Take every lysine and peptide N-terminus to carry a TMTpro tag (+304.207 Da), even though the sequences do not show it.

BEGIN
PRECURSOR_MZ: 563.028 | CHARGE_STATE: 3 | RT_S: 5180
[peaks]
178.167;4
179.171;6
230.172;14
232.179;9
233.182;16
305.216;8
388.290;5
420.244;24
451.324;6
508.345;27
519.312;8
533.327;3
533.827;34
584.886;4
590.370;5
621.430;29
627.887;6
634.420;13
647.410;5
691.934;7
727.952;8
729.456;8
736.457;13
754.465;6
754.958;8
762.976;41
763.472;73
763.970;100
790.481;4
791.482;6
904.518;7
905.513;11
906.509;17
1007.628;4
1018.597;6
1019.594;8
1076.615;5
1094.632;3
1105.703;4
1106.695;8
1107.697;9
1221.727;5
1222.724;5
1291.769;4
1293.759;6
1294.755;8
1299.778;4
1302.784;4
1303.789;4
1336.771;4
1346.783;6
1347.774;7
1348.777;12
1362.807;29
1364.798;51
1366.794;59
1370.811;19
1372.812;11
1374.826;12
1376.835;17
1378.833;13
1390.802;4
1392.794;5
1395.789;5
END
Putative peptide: DVKDLGK
Est. probability: 99%
Formula: C57[13C]21H134N12[15N]6O21 | Matched intensity: 20% | Cleavages seen: 6 of 6 | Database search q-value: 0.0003 | From protein: Synaptotagmin-1 (Syt1, P46096) | Location: 105-111 | Organism: Mus musculus
Peak labels: 533.827 b4++; 621.430 y3; 508.345 y2; 420.244 b1; 634.420 y6++; 736.457 y4; 305.216 tag ion; 519.312 b2; 451.324 y1; 590.370 b5++; 584.886 y5++

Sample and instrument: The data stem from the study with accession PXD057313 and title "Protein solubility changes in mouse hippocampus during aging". Organism(s): Mus musculus. Sample conditions: run type: fraction series; material: hippocampus; fraction: 1. Digestion enzyme: trypsin. Fragmentation by HCD; spectra measured on Orbitrap Exploris 480.